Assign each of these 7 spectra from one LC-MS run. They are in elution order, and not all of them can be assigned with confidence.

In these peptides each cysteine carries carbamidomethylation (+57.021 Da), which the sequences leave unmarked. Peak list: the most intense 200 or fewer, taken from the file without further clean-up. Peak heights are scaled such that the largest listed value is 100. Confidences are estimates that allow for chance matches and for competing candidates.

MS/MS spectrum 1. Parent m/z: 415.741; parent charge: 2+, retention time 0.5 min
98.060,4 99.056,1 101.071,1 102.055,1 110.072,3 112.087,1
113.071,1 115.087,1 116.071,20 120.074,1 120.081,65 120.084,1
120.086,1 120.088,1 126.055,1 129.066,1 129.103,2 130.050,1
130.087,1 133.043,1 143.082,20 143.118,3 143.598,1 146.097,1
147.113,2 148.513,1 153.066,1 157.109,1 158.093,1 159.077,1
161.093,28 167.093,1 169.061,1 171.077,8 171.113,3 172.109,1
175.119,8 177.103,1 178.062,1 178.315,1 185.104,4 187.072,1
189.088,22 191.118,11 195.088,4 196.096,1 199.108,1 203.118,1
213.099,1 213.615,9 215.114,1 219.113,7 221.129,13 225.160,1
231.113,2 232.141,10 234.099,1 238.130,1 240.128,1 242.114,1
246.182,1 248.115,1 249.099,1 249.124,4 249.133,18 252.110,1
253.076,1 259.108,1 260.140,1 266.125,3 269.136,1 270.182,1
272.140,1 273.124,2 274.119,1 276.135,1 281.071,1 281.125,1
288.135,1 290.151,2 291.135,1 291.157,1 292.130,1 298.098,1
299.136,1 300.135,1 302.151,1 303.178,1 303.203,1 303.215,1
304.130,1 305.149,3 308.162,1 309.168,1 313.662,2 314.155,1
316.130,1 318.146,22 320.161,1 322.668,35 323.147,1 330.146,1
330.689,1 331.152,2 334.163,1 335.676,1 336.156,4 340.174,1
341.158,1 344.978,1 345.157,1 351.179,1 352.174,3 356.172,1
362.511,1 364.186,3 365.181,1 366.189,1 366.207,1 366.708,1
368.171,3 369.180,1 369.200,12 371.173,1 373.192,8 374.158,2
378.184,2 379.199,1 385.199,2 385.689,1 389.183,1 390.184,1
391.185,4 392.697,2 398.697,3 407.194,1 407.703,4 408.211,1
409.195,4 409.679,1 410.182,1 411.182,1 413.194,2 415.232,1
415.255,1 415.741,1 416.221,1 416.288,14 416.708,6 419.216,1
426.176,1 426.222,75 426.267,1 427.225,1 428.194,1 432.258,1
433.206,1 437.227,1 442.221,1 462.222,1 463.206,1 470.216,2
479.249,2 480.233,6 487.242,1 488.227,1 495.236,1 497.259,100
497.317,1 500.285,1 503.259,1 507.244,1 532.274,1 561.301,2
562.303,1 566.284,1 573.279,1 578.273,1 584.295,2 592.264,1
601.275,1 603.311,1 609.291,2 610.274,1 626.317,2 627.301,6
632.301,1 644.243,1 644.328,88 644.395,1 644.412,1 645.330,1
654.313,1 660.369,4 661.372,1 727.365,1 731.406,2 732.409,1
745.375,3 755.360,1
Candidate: VAVEERK [about even, 50%]
Labelled peaks:
147.113,y1
303.215,y2
432.258,y3
561.301,y4
660.369,y5
330.689,y5 2+
731.406,y6
366.207,y6 2+
171.113,b2
270.182,b3
129.103,y1-H2O
130.087,y1-NH3
143.118,a2
415.741,p 2+
102.055,E immonium
112.087,R-NH3 immonium
366.708,y6 2+ M+1
562.303,y4 M+1
661.372,y5 M+1
732.409,y6 M+1

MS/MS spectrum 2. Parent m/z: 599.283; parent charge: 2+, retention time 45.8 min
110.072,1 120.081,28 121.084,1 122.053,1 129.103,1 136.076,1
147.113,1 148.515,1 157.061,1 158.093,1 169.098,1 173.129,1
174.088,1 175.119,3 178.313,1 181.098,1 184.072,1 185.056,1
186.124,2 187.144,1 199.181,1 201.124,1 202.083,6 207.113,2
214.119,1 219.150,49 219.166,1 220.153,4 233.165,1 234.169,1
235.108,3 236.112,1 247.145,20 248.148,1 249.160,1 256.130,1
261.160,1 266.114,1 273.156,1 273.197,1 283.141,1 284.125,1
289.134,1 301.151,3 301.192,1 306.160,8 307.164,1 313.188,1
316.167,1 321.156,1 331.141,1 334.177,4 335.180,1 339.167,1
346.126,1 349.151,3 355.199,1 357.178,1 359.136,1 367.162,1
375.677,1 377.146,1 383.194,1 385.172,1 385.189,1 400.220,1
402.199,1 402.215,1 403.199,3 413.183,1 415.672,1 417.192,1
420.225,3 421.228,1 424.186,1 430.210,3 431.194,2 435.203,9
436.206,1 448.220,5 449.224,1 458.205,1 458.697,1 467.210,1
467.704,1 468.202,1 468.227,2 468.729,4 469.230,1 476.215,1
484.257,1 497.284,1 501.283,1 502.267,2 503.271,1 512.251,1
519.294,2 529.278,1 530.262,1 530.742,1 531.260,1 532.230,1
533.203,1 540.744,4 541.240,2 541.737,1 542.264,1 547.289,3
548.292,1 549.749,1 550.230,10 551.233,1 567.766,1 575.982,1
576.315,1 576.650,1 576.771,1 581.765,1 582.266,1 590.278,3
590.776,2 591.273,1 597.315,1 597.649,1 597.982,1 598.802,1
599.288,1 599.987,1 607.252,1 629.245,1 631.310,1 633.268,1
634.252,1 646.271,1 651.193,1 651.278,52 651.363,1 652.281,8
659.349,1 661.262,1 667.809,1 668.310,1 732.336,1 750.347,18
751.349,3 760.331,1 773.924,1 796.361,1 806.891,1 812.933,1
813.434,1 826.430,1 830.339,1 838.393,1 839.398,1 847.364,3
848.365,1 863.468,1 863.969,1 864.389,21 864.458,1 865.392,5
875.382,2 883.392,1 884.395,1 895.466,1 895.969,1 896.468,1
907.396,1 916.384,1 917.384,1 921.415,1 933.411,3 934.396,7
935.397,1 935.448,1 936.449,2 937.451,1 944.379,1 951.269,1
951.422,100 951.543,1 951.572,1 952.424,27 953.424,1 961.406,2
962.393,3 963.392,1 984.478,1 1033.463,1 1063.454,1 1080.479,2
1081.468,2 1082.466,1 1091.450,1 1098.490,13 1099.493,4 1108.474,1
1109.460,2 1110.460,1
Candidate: VFSNVTDEMR [almost certain, 99%]
Labelled peaks:
175.119,y1
306.160,y2
435.203,y3
550.230,y4
651.278,y5
750.347,y6
375.677,y6 2+
864.389,y7
951.422,y8
476.215,y8 2+
1098.490,y9
549.749,y9 2+
247.145,b2
334.177,b3
448.220,b4
547.289,b5
158.093,y1-NH3
289.134,y2-NH3
417.192,y3-H2O
533.203,y4-NH3
633.268,y5-H2O
634.252,y5-NH3
732.336,y6-H2O
367.162,y6-NH3 2+
847.364,y7-NH3
424.186,y7-NH3 2+
933.411,y8-H2O
934.396,y8-NH3
467.210,y8-H2O 2+
467.704,y8-NH3 2+
1080.479,y9-H2O
1081.468,y9-NH3
540.744,y9-H2O 2+
316.167,b3-H2O
430.210,b4-H2O
431.194,b4-NH3
529.278,b5-H2O
530.262,b5-NH3
631.310,b6-NH3
875.382,b8-NH3
219.150,a2
420.225,a4
519.294,a5
590.278,p-H2O 2+
173.129,int. VT-CO
174.088,int. SN-CO
184.072,int. SN-H2O
186.124,int. NV-CO
201.124,int. VT
202.083,int. SN
207.113,int. FS-CO
214.119,int. NV
235.108,int. FS
283.141,int. SNV-H2O
301.151,int. SNV
331.141,int. FSN-H2O
346.126,int. TDE
349.151,int. FSN
402.199,int. SNVT
120.081,F immonium
121.084,F immonium M+1
220.153,a2 M+1
236.112,int. FS M+1
248.148,b2 M+1
307.164,y2 M+1
335.180,b3 M+1
421.228,a4 M+1
436.206,y3 M+1
449.224,b4 M+1
468.202,y8-NH3 2+ M+1
548.292,b5 M+1
551.233,y4 M+1
590.776,p-H2O 2+ M+1
591.273,p-H2O 2+ M+2
652.281,y5 M+1
751.349,y6 M+1
848.365,y7-NH3 M+1
865.392,y7 M+1
935.397,y8-NH3 M+1
952.424,y8 M+1
953.424,y8 M+2
1082.466,y9-NH3 M+1
1099.493,y9 M+1

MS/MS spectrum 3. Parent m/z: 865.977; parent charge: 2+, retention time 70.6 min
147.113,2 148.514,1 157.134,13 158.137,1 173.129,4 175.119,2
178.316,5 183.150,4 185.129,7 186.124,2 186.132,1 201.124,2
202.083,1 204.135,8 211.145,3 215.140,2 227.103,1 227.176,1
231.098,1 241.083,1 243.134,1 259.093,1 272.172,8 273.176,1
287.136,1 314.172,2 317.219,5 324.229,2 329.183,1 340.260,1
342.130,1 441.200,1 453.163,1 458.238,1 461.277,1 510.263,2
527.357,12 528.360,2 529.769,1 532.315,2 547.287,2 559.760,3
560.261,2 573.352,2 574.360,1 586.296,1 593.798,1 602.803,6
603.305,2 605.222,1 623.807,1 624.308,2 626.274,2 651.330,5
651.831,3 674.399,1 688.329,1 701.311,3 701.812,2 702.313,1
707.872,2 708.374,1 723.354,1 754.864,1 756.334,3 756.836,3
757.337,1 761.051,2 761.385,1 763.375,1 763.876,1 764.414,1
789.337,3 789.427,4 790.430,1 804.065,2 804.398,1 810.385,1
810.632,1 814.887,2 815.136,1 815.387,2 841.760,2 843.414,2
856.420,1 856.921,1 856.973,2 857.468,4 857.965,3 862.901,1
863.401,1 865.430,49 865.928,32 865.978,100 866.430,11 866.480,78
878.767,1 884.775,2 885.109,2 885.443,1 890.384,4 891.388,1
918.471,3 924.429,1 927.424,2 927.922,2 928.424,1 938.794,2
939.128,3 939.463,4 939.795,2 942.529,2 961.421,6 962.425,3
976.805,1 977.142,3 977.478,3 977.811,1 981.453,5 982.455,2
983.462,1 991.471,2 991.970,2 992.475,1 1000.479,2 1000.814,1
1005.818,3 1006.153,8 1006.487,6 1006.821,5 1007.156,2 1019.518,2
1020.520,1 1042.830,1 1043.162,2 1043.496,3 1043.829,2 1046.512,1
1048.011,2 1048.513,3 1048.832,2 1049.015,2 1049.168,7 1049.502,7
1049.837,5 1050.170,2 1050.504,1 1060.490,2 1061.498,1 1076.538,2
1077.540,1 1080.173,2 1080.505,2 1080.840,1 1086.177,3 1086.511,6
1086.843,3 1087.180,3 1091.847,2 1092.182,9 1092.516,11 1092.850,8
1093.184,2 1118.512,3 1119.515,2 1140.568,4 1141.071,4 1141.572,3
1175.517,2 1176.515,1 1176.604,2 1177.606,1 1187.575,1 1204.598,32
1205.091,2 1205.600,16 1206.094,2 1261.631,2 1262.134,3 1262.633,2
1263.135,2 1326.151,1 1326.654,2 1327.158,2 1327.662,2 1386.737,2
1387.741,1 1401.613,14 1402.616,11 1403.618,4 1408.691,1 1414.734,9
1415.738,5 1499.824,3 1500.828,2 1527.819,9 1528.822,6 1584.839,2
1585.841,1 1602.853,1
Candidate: RGVFITN(+0.98)ETGQPLIGK [almost certain, 98%]
Labelled peaks:
147.113,y1
204.135,y2
317.219,y3
527.357,y5
942.529,y9
573.352,b5
674.399,b6
789.427,b7
918.471,b8
1019.518,b9
510.263,b9 2+
1076.538,b10
1204.598,b11
602.803,b11 2+
651.330,b12 2+
1414.734,b13
707.872,b13 2+
1527.819,b14
764.414,b14 2+
1584.839,b15
186.124,y2-H2O
1499.824,y14-H2O
529.769,b10-H2O 2+
1187.575,b11-NH3
593.798,b11-H2O 2+
1176.604,a11
1386.737,a13
856.973,p-H2O 2+
857.468,p-NH3 2+
865.978,p 2+
287.136,int. TGQ
324.229,int. PLI
461.277,int. VFIT
528.360,y5 M+1
574.360,b5 M+1
603.305,b11 2+ M+1
651.831,b12 2+ M+1
708.374,b13 2+ M+1
790.430,b7 M+1
857.965,p-NH3 2+ M+1
866.480,p 2+ M+1
1020.520,b9 M+1
1077.540,b10 M+1
1177.606,a11 M+1
1205.600,b11 M+1
1387.741,a13 M+1
1415.738,b13 M+1
1500.828,y14-H2O M+1
1528.822,b14 M+1
1585.841,b15 M+1

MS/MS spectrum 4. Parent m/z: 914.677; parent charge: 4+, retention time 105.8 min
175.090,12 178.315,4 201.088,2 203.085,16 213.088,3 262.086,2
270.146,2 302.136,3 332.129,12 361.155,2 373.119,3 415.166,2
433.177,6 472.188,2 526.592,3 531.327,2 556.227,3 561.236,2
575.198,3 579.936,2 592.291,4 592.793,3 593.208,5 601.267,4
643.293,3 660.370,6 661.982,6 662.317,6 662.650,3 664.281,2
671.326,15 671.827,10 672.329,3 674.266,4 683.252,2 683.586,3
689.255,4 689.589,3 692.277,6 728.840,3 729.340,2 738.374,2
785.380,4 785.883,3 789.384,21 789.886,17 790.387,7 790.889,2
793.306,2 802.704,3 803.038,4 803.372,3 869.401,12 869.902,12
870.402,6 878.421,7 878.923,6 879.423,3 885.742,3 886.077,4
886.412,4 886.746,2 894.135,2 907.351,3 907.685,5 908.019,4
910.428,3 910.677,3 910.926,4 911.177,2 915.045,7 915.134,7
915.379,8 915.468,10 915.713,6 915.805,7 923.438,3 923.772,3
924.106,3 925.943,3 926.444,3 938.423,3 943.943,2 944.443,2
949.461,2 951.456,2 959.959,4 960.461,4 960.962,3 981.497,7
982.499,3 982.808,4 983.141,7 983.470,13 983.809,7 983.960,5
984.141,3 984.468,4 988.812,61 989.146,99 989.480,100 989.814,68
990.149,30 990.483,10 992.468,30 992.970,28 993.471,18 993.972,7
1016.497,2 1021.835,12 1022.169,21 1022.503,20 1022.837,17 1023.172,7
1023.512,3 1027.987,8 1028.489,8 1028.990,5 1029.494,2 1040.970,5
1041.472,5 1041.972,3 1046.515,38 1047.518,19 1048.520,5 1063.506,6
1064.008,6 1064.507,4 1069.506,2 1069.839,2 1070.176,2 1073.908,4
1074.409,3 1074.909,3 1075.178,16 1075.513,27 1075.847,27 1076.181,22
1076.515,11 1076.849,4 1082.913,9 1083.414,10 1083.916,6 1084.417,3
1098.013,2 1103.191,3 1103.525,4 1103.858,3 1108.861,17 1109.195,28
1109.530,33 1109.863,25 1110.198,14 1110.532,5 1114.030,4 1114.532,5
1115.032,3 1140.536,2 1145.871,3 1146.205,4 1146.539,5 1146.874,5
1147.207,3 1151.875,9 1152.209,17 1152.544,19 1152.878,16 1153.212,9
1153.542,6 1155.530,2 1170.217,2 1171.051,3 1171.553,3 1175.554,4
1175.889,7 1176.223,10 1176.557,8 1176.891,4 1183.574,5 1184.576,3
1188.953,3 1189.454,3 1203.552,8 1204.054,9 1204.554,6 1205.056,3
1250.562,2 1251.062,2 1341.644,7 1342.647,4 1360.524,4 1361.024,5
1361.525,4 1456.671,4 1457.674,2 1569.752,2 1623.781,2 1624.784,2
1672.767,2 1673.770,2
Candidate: unidentified

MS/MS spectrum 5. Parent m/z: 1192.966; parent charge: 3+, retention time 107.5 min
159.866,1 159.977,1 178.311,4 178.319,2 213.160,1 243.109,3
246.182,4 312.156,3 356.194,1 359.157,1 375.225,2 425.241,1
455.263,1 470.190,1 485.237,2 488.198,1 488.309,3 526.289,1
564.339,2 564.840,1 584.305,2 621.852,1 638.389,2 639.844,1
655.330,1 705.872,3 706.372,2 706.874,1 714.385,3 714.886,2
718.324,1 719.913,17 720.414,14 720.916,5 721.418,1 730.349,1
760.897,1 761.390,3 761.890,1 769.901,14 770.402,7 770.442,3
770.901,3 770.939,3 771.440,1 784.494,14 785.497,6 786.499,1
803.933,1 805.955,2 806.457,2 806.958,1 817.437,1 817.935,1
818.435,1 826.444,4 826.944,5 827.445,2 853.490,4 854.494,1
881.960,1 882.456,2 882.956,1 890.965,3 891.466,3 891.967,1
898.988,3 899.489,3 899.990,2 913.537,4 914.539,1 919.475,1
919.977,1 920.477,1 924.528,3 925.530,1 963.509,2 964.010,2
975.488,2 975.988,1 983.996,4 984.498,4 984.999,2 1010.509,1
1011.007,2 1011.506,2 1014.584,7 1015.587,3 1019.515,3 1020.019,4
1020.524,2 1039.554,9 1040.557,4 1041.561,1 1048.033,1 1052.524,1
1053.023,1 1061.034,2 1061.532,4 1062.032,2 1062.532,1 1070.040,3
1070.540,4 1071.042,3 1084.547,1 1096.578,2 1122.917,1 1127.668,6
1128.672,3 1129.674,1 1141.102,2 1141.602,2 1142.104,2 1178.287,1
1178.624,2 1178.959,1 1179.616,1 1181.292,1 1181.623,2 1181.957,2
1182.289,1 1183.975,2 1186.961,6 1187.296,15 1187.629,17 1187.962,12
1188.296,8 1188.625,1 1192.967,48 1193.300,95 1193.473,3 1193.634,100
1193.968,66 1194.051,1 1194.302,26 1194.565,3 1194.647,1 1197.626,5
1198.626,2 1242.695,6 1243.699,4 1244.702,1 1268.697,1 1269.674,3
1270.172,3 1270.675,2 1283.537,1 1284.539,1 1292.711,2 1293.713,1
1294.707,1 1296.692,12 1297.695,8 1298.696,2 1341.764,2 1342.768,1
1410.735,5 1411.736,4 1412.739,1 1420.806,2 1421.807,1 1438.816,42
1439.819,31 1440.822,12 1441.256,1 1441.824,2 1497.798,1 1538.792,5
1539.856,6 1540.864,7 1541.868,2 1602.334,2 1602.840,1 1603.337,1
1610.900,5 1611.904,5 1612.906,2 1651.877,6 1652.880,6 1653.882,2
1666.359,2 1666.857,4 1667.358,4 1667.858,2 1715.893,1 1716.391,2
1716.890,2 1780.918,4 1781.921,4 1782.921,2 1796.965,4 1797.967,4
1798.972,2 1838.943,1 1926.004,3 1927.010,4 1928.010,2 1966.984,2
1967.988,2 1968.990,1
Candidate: VLNQELRADGTVNQIEGEATPVN(+0.98)LTEPAKLEVK [almost certain, 99%]
Labelled peaks:
246.182,y2
375.225,y3
488.309,y4
784.494,y7
913.537,y8
1014.584,y9
1127.668,y10
564.339,y10 2+
1242.695,y11
621.852,y11 2+
1341.764,y12
1438.816,y13
719.913,y13 2+
1539.856,y14
770.442,y14 2+
1610.900,y15
805.955,y15 2+
1796.965,y17
898.988,y17 2+
1926.004,y18
963.509,y18 2+
1141.102,y21 2+
1269.674,y24 2+
213.160,b2
455.263,b4
584.305,b5
853.490,b7
924.528,b8
1039.554,b9
1096.578,b10
1197.626,b11
1296.692,b12
1410.735,b13
705.872,b13 2+
1538.792,b14
769.901,b14 2+
1651.877,b15
826.444,b15 2+
1780.918,b16
890.965,b16 2+
919.475,b17 2+
1966.984,b18
983.996,b18 2+
1019.515,b19 2+
1070.040,b20 2+
1666.359,b31 2+
1715.893,b32 2+
1420.806,y13-H2O
639.844,b12-H2O 2+
760.897,b14-H2O 2+
761.390,b14-NH3 2+
817.437,b15-H2O 2+
881.960,b16-H2O 2+
882.456,b16-NH3 2+
975.488,b18-NH3 2+
1010.509,b19-H2O 2+
1061.034,b20-H2O 2+
1061.532,b20-NH3 2+
1268.697,a12
1186.961,p-H2O 3+
1187.296,p-NH3 3+
1192.967,p 3+
243.109,int. NQ
312.156,int. PVN(+0.98)
356.194,int. LNQ
359.157,int. GEAT
425.241,int. PVN(+0.98)L
485.237,int. LNQE
526.289,int. PVN(+0.98)LT
638.389,int. PAKLEV
655.330,int. PVN(+0.98)LTE
564.840,y10 2+ M+1
706.372,b13 2+ M+1
706.874,b13 2+ M+2
720.414,y13 2+ M+1
720.916,y13 2+ M+2
721.418,y13 2+ M+3
761.890,b14-NH3 2+ M+1
770.402,b14 2+ M+1
770.901,b14 2+ M+2
770.939,y14 2+ M+1
771.440,y14 2+ M+2
785.497,y7 M+1
786.499,y7 M+2
806.457,y15 2+ M+1
806.958,y15 2+ M+2
817.935,b15-H2O 2+ M+1
818.435,b15-H2O 2+ M+2
826.944,b15 2+ M+1
827.445,b15 2+ M+2
854.494,b7 M+1
882.956,b16-NH3 2+ M+1
891.466,b16 2+ M+1
891.967,b16 2+ M+2
899.489,y17 2+ M+1
899.990,y17 2+ M+2
914.539,y8 M+1
919.977,b17 2+ M+1
920.477,b17 2+ M+2
925.530,b8 M+1
964.010,y18 2+ M+1
975.988,b18-NH3 2+ M+1
984.498,b18 2+ M+1
984.999,b18 2+ M+2
1011.007,b19-H2O 2+ M+1
1011.506,b19-H2O 2+ M+2
1015.587,y9 M+1
1020.019,b19 2+ M+1
1020.524,b19 2+ M+2
1040.557,b9 M+1
1041.561,b9 M+2
1062.032,b20-NH3 2+ M+1
1062.532,b20-NH3 2+ M+2
1070.540,b20 2+ M+1
1071.042,b20 2+ M+2
1128.672,y10 M+1
1129.674,y10 M+2
1141.602,y21 2+ M+1
1142.104,y21 2+ M+2
1187.629,p-NH3 3+ M+1
1187.962,p-NH3 3+ M+2
1188.296,p-NH3 3+ M+3
1193.300,p 3+ M+1
1193.634,p 3+ M+2
1193.968,p 3+ M+3
1198.626,b11 M+1
1243.699,y11 M+1
1244.702,y11 M+2
1270.172,y24 2+ M+1
1270.675,y24 2+ M+2
1297.695,b12 M+1
1298.696,b12 M+2
1342.768,y12 M+1
1411.736,b13 M+1
1412.739,b13 M+2
1421.807,y13-H2O M+1
1439.819,y13 M+1
1440.822,y13 M+2
1441.824,y13 M+3
1540.864,y14 M+1
1541.868,y14 M+2
1611.904,y15 M+1
1612.906,y15 M+2
1652.880,b15 M+1
1653.882,b15 M+2
1666.857,b31 2+ M+1
1667.358,b31 2+ M+2
1667.858,b31 2+ M+3
1716.391,b32 2+ M+1
1716.890,b32 2+ M+2
1781.921,b16 M+1
1782.921,b16 M+2
1797.967,y17 M+1
1798.972,y17 M+2
1927.010,y18 M+1
1928.010,y18 M+2
1967.988,b18 M+1
1968.990,b18 M+2

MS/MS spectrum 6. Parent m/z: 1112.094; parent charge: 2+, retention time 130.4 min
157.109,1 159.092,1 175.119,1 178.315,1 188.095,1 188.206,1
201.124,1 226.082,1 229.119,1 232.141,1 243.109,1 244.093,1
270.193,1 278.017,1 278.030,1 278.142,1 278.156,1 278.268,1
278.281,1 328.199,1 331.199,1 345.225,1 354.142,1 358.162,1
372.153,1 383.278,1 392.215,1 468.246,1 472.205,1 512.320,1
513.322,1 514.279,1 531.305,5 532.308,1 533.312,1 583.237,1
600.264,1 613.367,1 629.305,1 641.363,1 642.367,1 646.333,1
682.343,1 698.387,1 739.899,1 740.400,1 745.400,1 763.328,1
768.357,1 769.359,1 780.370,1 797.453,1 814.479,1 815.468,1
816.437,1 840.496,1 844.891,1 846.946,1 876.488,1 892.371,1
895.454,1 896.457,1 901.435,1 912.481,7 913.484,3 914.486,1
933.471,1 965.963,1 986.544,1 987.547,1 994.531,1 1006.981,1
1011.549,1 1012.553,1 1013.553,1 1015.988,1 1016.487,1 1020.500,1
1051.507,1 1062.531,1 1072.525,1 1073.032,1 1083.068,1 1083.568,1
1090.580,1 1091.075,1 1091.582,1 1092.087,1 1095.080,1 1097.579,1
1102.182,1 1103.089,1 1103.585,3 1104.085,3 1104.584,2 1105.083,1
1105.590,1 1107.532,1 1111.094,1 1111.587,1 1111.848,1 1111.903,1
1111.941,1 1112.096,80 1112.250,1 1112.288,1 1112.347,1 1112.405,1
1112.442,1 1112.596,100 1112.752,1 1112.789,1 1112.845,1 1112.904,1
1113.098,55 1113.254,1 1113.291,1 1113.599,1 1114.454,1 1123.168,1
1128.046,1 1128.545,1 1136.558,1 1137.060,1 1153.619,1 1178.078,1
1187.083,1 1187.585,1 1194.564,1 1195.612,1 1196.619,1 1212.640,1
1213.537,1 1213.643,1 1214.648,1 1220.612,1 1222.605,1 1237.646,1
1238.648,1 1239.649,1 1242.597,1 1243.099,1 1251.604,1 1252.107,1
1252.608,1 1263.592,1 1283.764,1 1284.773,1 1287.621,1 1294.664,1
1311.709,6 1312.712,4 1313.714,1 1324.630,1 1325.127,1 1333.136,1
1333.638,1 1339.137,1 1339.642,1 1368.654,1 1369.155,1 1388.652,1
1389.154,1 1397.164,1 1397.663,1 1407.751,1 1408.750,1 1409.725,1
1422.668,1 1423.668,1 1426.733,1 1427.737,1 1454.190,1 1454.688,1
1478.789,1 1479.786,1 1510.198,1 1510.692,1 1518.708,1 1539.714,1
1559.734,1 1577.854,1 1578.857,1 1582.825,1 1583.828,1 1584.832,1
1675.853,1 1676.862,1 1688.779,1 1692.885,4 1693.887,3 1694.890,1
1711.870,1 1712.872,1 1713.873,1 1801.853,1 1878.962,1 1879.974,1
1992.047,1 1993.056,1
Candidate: RLIEEGVDVPEGLAVDWIGR [almost certain, 99%]
Labelled peaks:
175.119,y1
232.141,y2
345.225,y3
531.305,y4
646.333,y5
745.400,y6
816.437,y7
986.544,y9
1212.640,y11
1311.709,y12
1426.733,y13
1582.825,y15
1711.870,y16
270.193,b2
383.278,b3
512.320,b4
641.363,b5
698.387,b6
797.453,b7
912.481,b8
1011.549,b9
1237.646,b11
1294.664,b12
1407.751,b13
1478.789,b14
739.899,b14 2+
1577.854,b15
1692.885,b16
846.946,b16 2+
1878.962,b17
1992.047,b18
157.109,y1-H2O
328.199,y3-NH3
514.279,y4-NH3
629.305,y5-NH3
1097.579,y10-H2O
1195.612,y11-NH3
895.454,b8-NH3
994.531,b9-NH3
1220.612,b11-NH3
1675.853,b16-NH3
613.367,a5
1103.089,p-H2O 2+
1103.585,p-NH3 2+
1112.096,p 2+
468.246,int. PEGLA
159.092,W immonium
513.322,b4 M+1
532.308,y4 M+1
533.312,y4 M+2
642.367,b5 M+1
740.400,b14 2+ M+1
896.457,b8-NH3 M+1
913.484,b8 M+1
914.486,b8 M+2
987.547,y9 M+1
1012.553,b9 M+1
1013.553,b9 M+2
1104.085,p-NH3 2+ M+1
1104.584,p-NH3 2+ M+2
1105.083,p-NH3 2+ M+3
1196.619,y11-NH3 M+1
1213.643,y11 M+1
1214.648,y11 M+2
1238.648,b11 M+1
1239.649,b11 M+2
1312.712,y12 M+1
1313.714,y12 M+2
1408.750,b13 M+1
1427.737,y13 M+1
1479.786,b14 M+1
1578.857,b15 M+1
1583.828,y15 M+1
1584.832,y15 M+2
1676.862,b16-NH3 M+1
1693.887,b16 M+1
1694.890,b16 M+2
1712.872,y16 M+1
1713.873,y16 M+2
1879.974,b17 M+1
1993.056,b18 M+1

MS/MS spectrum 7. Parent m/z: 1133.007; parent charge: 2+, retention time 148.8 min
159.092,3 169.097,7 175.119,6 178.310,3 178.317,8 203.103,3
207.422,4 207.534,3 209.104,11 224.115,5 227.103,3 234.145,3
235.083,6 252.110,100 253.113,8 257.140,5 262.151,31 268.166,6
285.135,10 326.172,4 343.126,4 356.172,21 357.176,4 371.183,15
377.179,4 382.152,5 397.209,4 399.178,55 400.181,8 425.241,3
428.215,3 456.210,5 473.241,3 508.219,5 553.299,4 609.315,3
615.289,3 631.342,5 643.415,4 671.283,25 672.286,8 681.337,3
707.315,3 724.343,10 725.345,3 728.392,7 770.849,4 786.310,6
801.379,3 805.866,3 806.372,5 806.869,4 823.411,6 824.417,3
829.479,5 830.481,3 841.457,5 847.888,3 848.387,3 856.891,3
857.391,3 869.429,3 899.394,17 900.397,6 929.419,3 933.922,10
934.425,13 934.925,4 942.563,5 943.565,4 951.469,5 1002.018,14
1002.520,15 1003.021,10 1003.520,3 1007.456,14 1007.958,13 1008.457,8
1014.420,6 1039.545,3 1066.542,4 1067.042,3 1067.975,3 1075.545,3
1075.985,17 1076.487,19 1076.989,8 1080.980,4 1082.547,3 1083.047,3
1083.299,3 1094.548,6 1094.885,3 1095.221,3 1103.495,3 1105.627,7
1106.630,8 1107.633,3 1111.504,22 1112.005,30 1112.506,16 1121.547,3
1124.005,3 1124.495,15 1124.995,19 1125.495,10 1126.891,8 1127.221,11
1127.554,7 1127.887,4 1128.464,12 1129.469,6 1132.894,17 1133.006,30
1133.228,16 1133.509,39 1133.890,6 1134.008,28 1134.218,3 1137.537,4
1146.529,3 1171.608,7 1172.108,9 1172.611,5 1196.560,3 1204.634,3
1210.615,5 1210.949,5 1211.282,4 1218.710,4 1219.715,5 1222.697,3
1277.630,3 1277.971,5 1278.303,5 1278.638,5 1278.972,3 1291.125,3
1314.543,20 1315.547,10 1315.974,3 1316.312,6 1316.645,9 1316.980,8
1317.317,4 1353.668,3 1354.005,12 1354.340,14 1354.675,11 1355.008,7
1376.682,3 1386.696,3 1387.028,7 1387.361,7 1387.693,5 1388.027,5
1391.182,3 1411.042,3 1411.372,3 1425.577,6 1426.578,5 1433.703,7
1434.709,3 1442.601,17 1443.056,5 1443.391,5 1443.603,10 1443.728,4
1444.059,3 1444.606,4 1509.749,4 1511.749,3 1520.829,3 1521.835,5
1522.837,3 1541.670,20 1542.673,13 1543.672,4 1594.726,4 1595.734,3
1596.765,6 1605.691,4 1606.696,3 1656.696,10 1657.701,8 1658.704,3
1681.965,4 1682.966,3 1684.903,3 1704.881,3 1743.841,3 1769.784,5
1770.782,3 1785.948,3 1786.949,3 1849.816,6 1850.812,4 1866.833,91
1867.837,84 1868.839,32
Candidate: (+43.01)-AHFPLDVQWNDLDYMDSR [highly likely, 90%]
Labelled peaks:
175.119,y1
262.151,y2
377.179,y3
508.219,y4
671.283,y5
786.310,y6
899.394,y7
1014.420,y8
1128.464,y9
1314.543,y10
1442.601,y11
1541.670,y12
1656.696,y13
1769.784,y14
1866.833,y15
933.922,y15 2+
1007.456,y16 2+
1075.985,y17 2+
252.110,b2
399.178,b3
609.315,b5
724.343,b6
823.411,b7
951.469,b8
1594.726,b13
1425.577,y11-NH3
1849.816,y15-NH3
224.115,a2
371.183,a3
1124.005,p-H2O 2+
1124.495,p-NH3 2+
1133.006,p 2+
257.140,int. HF-CO
285.135,int. HF
326.172,int. PLD
425.241,int. PLDV
473.241,int. FPLD
553.299,int. PLDVQ
159.092,W immonium
253.113,b2 M+1
400.181,b3 M+1
672.286,y5 M+1
725.345,b6 M+1
824.417,b7 M+1
900.397,y7 M+1
934.425,y15 2+ M+1
934.925,y15 2+ M+2
1007.958,y16 2+ M+1
1008.457,y16 2+ M+2
1076.487,y17 2+ M+1
1076.989,y17 2+ M+2
1124.995,p-NH3 2+ M+1
1125.495,p-NH3 2+ M+2
1129.469,y9 M+1
1133.509,p 2+ M+1
1134.008,p 2+ M+2
1315.547,y10 M+1
1426.578,y11-NH3 M+1
1443.603,y11 M+1
1444.606,y11 M+2
1542.673,y12 M+1
1543.672,y12 M+2
1595.734,b13 M+1
1657.701,y13 M+1
1658.704,y13 M+2
1770.782,y14 M+1
1850.812,y15-NH3 M+1
1867.837,y15 M+1
1868.839,y15 M+2

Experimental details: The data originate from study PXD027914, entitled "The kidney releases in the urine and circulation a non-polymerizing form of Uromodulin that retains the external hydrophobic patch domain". Derived from Homo sapiens. Sample details: method: Orbitrap Fusion Lumos, trypsin digest, EThcD. Digest: trypsin. Precursor fragmentation: HCD.